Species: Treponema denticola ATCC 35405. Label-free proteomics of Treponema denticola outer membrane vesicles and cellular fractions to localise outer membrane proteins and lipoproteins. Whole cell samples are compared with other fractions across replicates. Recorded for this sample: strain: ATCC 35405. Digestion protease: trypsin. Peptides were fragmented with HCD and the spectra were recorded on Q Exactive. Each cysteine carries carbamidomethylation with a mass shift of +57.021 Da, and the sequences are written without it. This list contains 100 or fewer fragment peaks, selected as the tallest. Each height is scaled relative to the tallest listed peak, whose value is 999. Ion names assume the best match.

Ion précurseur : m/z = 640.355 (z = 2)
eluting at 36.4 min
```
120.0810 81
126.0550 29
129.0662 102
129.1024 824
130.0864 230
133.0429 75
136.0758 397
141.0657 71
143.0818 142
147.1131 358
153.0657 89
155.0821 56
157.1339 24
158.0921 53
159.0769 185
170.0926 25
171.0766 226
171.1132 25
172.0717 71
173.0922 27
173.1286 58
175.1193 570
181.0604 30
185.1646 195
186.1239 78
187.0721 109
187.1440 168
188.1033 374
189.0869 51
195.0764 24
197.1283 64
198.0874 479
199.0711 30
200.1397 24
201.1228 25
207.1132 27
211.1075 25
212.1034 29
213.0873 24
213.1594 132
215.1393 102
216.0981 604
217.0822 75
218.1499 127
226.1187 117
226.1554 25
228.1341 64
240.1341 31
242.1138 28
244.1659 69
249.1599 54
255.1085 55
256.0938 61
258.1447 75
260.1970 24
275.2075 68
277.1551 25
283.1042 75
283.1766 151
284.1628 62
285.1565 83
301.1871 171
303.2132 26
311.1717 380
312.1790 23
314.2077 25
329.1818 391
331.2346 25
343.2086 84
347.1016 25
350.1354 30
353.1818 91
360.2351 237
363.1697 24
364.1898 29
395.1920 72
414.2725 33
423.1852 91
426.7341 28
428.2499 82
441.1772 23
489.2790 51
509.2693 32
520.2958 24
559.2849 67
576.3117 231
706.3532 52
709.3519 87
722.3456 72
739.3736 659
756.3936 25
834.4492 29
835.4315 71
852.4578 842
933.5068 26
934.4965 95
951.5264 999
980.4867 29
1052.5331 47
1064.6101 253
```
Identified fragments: imm. Y (136.08), y1-NH3 (158.09), internal-EG-CO (159.08), y1 (175.12), internal-IV-CO (185.16), internal-GK (186.12), internal-EG (187.07), internal-TI-CO (187.14), a2 (188.10), internal-SE-CO (189.09), internal-TI-H2O (197.13), b2-H2O (198.09), b2-NH3 (199.07), internal-IV (213.16), internal-TI (215.14), b2 (216.10), internal-SE (217.08), internal-IY-CO (249.16), internal-IY (277.16), a3 (301.19), y2 (303.21), b3-H2O (311.17), internal-TIV (314.21), b3 (329.18), y3-NH3 (343.21), y3 (360.24), internal-IYS (364.19), y7²⁺ (426.73), b4 (428.25), y4 (489.28), y5-NH3 (559.28), y5 (576.31), y6-NH3 (722.35), y6 (739.37), y7-H2O (834.45), y7-NH3 (835.43), y7 (852.46), y8-H2O (933.51), y8-NH3 (934.50), y8 (951.53), y9 (1064.61)
Peptide: NTIVIYSEGKR
Estimated probability: 99%
Close rivals: nothing close
Elemental formula: C56H94N16O18
Calculated mass: 1278.6932 Da
Bond coverage: 9 of 10
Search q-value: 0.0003
Source protein: CDP-glycerol:poly(Glycerophosphate) glycerophosphotransferase (TDE_1435, Q73MS2)
Protein positions: 35-45
Order taken from the database: N1-T2